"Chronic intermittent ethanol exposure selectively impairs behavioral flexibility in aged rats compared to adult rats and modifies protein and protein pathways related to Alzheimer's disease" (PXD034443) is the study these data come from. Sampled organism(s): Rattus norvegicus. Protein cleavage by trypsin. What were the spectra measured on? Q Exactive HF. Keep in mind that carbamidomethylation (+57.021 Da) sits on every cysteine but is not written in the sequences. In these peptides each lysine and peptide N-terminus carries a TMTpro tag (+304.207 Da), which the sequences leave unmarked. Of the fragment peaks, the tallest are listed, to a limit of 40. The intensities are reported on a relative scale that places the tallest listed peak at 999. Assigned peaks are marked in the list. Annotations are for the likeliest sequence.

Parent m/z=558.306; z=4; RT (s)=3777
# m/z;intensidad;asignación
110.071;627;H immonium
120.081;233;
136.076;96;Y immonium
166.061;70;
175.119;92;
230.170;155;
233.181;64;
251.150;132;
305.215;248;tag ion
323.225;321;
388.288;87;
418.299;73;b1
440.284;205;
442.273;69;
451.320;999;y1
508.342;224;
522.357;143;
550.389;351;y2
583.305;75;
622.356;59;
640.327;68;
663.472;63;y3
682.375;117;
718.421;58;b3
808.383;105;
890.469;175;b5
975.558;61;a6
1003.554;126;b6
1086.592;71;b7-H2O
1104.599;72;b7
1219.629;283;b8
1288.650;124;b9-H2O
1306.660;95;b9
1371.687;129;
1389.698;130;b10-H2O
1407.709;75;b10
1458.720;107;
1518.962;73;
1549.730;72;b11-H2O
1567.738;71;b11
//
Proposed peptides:
1. LHYGDLTDSTCLVK | 0.99
Calculated monoisotopic mass: 2229.1960 Da | Matched intensity: 60% | Bonds covered: 11 of 13 | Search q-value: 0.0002 | Source protein: GDP-mannose 4,6 dehydratase (Gmds, F7FFK9) | Residues: 82-95 | Species: Rattus norvegicus | Measured neutral mass: 2229.195 Da